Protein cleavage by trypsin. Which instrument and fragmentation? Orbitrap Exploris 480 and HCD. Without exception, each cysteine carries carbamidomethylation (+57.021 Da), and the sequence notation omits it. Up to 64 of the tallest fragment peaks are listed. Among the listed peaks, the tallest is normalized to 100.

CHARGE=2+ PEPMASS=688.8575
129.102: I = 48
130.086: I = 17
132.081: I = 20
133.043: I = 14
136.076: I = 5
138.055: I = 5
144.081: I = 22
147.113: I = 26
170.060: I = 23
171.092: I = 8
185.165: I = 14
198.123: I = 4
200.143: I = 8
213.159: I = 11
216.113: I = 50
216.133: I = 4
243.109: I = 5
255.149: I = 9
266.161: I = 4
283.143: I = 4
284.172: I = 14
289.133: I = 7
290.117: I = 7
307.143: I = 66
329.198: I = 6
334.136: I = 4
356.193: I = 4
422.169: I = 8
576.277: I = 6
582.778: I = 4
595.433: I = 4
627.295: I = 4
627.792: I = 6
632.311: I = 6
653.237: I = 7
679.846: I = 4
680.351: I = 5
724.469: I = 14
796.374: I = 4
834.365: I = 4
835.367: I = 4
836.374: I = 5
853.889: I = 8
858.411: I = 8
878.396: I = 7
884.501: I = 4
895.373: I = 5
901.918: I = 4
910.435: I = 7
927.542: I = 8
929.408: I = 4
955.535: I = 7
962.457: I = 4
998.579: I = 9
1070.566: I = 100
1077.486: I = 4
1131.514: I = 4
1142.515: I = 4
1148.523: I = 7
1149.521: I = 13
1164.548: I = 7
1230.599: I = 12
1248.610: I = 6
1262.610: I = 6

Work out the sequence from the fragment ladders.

A precursor at m/z 688.8575 with charge 2+ means a neutral mass of 1375.700 Da.

y ions in order from the C-terminus, measured from water plus a proton (19.018):
y1 147.113: +128.095 = K
y2 307.143: +160.030 = C(+57.02)
y3 422.169: +115.026 = D
y5 653.237: +231.068 = perhaps A + C(+57.02) (order unknown)
y7 895.373: +242.136 = perhaps E + L/I, or K + N (order unknown)
y9 1164.548: +269.175 = perhaps L/I + R (order unknown)
Beyond the last y ion, up to the whole peptide (MH+): 212.16 = perhaps L/I + V (order unknown)

The b series goes from the N-terminus, and its starting value is a proton (1.007):
b2 213.159: +212.152 = perhaps L/I + V (order unknown)
b 595.433: +382.274 = a gap, left open
b 724.469: +129.036 = E
b 884.501: +160.032 = C(+57.02)
b 955.535: +71.034 = A
b 1070.566: +115.031 = D
b 1230.599: +160.033 = C(+57.02)
Difference between MH+ less water and the last b ion: 128.10 = K

Joining the ladders at b 595.433 and y 895.373: 113.09 = L/I

These singly charged ions give only part of the sequence: {212.152}{269.175}LECADCK. Any L could be I.

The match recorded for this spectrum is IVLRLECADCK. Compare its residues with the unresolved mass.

IV accounts for the 212.152 gap (calc. 212.152).
LR accounts for the 269.175 gap (calc. 269.185).
Calculated mass 1375.695 Da; observed 1375.700 Da.

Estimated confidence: secure, 99%
Assignments: 1070.566 b9, 307.143 y2, 129.102 y1-H2O, 147.113 y1, 130.086 y1-NH3, 133.043 imm. C(cam), 724.469 b6, 185.165 a2, 1230.599 b10, 213.159 b2, 422.169 y3, 927.542 a8, 1164.548 y9, 955.535 b8, 289.133 y2-H2O, 290.117 y2-NH3, 653.237 y5, 632.311 y10 2+, 680.351 precursor-H2O 2+ isotope, 895.373 y7, 582.778 y9 2+, 679.846 precursor-H2O 2+, 884.501 b7, 595.433 b5